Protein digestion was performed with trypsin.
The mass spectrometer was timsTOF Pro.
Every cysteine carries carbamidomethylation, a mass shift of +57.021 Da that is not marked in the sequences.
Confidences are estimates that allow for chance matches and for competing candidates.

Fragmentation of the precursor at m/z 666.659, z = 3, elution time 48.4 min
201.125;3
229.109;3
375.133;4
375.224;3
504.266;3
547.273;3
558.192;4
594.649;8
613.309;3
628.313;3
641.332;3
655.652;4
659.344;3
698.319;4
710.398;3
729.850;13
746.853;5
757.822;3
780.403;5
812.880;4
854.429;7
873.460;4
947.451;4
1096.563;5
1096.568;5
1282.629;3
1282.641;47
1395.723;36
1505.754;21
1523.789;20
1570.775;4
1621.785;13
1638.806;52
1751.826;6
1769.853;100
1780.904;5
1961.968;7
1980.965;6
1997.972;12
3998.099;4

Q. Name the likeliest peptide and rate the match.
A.
1. DLMDQLGEGGKNVHELDK: 99%

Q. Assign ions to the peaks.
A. {"y16+": 1769.853, "y15+": 1638.806, "y12+": 1282.641, "y13+": 1395.723, "y14-H2O+": 1505.754, "y14+": 1523.789, "y15-NH3+": 1621.785, "parent+": 1997.972, "y7+": 854.429, "y16-H2O+": 1751.826, "y10+": 1096.568, "b6-H2O+": 698.319, "internal MDQ": 375.133, "y5+": 641.332, "y11++": 613.309, "y17+++": 628.313, "a2+": 201.125, "y4+": 504.266, "y3+": 375.224}